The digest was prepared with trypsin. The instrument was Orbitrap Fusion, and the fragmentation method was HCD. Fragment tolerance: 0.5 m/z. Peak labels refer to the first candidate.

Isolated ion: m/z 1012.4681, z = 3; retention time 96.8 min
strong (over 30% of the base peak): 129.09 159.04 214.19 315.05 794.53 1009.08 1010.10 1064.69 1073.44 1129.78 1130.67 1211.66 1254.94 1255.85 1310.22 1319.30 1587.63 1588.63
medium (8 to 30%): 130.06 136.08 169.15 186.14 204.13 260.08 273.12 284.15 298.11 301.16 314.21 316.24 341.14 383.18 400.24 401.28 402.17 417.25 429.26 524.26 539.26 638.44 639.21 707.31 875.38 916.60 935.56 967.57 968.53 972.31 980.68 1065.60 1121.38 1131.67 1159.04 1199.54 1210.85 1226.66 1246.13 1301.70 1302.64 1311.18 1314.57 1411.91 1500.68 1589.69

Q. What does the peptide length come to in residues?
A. Length: 25 residues.

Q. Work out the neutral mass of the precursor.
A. Result 3034.382 Da; calc: (m/z − 1.00728) × 3.

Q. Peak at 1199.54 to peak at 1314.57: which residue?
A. The two peaks differ by 115.03; this matches aspartate (D), residue mass 115.03.

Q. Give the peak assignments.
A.
mz,ion
129.09,y1-H2O+
136.08,imm Y
159.04,imm W
186.14,a2+
214.19,b2+
383.18,b3-NH3+
400.24,b3+
707.31,y5+
794.53,y13++
916.60,y15++
967.57,y7+
980.68,y16++
1009.08,y17++
1073.44,y18++
1129.78,y19++
1199.54,y9+
1254.94,y21++
1314.57,y10+
1411.91,y23++
1500.68,y12+
1587.63,y13+
1588.63,y13+ isotope

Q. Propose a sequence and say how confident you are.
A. VNWQSYLQGQMISGEDCEFIQRFEK (almost certain)